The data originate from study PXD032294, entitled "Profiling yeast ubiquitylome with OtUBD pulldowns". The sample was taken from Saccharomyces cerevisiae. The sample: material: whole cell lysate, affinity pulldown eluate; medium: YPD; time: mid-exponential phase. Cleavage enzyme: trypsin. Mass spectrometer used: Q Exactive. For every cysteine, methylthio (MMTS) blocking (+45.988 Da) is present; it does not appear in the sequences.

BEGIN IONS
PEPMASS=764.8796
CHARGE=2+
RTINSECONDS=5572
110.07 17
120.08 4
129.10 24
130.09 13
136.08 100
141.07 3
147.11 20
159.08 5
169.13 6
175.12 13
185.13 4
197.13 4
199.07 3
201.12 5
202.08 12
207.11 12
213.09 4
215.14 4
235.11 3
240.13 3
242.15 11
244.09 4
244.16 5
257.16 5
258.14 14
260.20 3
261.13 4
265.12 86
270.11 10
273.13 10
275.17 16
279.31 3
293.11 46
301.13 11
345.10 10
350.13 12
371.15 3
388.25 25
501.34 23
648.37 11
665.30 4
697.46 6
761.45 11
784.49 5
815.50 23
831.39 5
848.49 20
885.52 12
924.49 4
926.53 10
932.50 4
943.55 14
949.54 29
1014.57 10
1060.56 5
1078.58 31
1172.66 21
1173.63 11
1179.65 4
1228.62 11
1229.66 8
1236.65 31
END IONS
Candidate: YEGTETSLM(ox)ILQK
Confidence: 0.99
Mods: oxidation on M9
Molecular formula: C66H109N15O24S
Theoretical neutral mass: 1527.7491 Da
Mass error: -2.9 ppm
Intensity explained: 69%
From protein: 5-oxoprolinase (OXP1, P28273)
Residues: 588-600
Organism: Saccharomyces cerevisiae
Measured neutral mass: 1527.745 Da
Residues whose order the peaks leave open: Y1-E2
Matched peaks:
147.11 y1
275.17 y2
388.25 y3
501.34 y4
648.37 y5
761.45 y6
848.49 y7
949.54 y8
1078.58 y9
1236.65 y11
293.11 b2
350.13 b3
129.10 y1-H2O
130.09 y1-NH3
257.16 y2-H2O
258.14 y2-NH3
697.46 y6-CH4SO
784.49 y7-CH4SO
932.50 y8-NH3
1060.56 y9-H2O
1172.66 y11-CH4SO
265.12 a2
141.07 GT-H2O internal
159.08 GT internal
201.12 SL internal
242.15 LQ internal
261.13 LM(ox) internal
136.08 Imm-Y